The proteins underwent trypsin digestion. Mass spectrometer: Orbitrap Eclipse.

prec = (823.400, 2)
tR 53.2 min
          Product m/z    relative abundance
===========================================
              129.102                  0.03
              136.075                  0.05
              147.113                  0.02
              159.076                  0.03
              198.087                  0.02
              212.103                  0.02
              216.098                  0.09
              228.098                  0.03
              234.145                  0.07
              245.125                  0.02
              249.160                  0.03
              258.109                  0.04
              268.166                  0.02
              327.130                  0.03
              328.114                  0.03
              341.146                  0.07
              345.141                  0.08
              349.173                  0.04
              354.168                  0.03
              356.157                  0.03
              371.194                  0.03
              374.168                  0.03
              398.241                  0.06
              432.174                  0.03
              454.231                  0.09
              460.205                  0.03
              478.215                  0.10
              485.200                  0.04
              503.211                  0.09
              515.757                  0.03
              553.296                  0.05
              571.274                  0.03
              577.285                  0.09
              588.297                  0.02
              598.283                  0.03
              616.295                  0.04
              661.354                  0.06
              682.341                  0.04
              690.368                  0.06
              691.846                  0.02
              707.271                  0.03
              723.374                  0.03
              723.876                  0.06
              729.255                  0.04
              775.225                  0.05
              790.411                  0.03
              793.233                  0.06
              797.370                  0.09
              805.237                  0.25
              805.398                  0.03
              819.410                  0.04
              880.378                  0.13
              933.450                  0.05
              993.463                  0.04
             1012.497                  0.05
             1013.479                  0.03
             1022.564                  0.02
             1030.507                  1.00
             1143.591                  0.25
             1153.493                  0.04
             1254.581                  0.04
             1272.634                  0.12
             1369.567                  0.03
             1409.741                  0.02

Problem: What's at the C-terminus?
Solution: K = lysine.

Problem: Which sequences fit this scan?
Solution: ASSQELPNELVEDSK (confident)

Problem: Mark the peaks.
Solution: 129.102: y1-H2O | 147.113: y1 | 159.076: b2 | 198.087: int. SQ-H2O | 212.103: int. PN | 216.098: int. SQ | 228.098: b3-H2O | 234.145: y2 | 258.109: int. QE | 327.130: int. SQE-H2O | 341.146: int. PNE | 345.141: int. SQE | 349.173: y3 | 356.157: b4-H2O | 371.194: int. QEL | 374.168: b4 | 432.174: int. SSQE | 454.231: int. ELPN | 460.205: y4-H2O | 478.215: y4 | 485.200: b5-H2O | 503.211: b5 | 515.757: y9²⁺ | 553.296: int. PNELV | 577.285: y5 | 588.297: a6 | 598.283: b6-H2O | 616.295: b6 | 682.341: int. PNELVE | 690.368: y6 | 691.846: y12-H2O²⁺ | 819.410: y7 | 933.450: y8 | 1012.497: y9-H2O | 1013.479: y9-NH3 | 1030.507: y9 | 1143.591: y10 | 1272.634: y11

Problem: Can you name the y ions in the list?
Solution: y1, y2, y3, y4, y5, y6, y7, y8, y9, y10 and y11.